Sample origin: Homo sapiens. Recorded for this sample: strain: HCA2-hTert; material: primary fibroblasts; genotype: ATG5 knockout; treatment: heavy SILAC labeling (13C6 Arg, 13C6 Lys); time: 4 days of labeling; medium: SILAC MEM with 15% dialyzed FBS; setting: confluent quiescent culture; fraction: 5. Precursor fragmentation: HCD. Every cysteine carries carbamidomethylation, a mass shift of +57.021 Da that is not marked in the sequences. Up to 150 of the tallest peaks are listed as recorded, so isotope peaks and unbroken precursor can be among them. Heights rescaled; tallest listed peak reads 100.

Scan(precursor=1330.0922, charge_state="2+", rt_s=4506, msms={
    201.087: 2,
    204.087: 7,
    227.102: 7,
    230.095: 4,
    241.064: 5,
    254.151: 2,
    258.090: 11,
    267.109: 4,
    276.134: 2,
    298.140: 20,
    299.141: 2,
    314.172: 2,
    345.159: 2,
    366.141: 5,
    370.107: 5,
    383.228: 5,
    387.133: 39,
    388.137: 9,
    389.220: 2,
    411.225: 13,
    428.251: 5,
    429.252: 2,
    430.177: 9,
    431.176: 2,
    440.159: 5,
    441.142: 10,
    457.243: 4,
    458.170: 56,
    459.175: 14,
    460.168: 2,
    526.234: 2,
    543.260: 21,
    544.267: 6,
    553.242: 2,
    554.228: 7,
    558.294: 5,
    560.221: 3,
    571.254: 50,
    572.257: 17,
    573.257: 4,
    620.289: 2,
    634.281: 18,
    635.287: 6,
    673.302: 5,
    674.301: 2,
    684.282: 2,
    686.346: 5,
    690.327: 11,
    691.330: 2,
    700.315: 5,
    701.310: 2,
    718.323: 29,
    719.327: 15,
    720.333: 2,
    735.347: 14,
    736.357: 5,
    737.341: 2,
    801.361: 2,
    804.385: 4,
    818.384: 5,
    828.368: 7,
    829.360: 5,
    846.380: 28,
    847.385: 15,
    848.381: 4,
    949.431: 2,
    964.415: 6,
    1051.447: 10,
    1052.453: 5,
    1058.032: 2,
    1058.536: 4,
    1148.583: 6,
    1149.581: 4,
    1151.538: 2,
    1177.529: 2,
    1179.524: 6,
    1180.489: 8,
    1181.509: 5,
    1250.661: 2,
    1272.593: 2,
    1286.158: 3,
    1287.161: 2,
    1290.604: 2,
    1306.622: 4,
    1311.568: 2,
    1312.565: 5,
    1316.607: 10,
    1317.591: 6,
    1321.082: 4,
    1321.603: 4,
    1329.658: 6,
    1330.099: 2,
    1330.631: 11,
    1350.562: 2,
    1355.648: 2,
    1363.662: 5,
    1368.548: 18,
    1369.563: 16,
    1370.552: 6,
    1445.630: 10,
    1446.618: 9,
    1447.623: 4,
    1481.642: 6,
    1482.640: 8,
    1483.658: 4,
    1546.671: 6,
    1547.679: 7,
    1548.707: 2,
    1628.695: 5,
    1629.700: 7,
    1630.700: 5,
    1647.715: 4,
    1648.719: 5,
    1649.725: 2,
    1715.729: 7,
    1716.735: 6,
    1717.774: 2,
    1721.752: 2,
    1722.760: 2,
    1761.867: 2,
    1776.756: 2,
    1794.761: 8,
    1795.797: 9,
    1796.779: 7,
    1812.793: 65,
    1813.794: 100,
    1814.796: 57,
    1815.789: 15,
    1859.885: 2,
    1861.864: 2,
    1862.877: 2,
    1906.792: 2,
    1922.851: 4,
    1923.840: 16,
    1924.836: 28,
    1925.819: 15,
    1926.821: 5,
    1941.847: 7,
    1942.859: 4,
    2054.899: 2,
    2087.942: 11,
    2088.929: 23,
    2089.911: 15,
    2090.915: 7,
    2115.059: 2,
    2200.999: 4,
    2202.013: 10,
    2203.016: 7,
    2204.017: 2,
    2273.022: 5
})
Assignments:
1813.794 → y16 13C
1812.793 → y16
1814.796 → y16 13C2
458.170 → b4
571.254 → b5
387.133 → b3
718.323 → b6
846.380 → b7
1924.836 → y17-NH3 13C
2088.929 → y18 13C
543.260 → a5
298.140 → internal PEA
634.281 → y5
1368.548 → y12
572.257 → b5 13C
1923.840 → y17-NH3
1369.563 → y12 13C
847.385 → b7 13C
719.327 → b6 13C
1815.789 → y16 13C3
459.175 → b4 13C
411.225 → internal PEAL
258.090 → b2
690.327 → a6
2087.942 → y18
1051.447 → y9
2202.013 → y19 13C
388.137 → b3 13C
430.177 → a4
1180.489 → y10
1482.640 → y13 13C
1794.761 → y16-H2O
828.368 → b7-H2O
2203.016 → y19 13C2
1629.700 → y14 13C
227.102 → internal PE
1715.729 → y15
544.267 → a5 13C
964.415 → y8
1481.642 → y13
635.287 → y5 13C
1716.735 → y15 13C
818.384 → a7
440.159 → b4-H2O
558.294 → internal PEALF
1052.453 → y9 13C
700.315 → b6-H2O
1628.695 → y14
1630.700 → y14 13C2
686.346 → internal PEALFQ
829.360 → b7-NH3
267.109 → internal HE
1922.851 → y17-H2O
848.381 → b7 13C2
1321.082 → parent-NH3²⁺
573.257 → b5 13C2
804.385 → y7
2200.999 → y19
230.095 → a2
276.134 → internal FQ
201.087 → internal EA
299.141 → internal PEA 13C
389.220 → internal LFQ
1177.529 → b10
553.242 → b5-H2O
720.333 → b6 13C2
2204.017 → y19 13C3
314.172 → internal EAL
1272.593 → b11-H2O
691.330 → a6 13C
431.176 → a4 13C
1290.604 → b11
Candidates, best first:
1. CPEALFQPSFLGMESCGIHETTF with an M+1 precursor | probable
Modified residues: only the fixed ones; Chemical formula: C117H172N28O37S3; Intensity explained: 73%; Bond coverage: 15 of 22; Precursor neutral mass: 2658.170 Da (M+1 peak)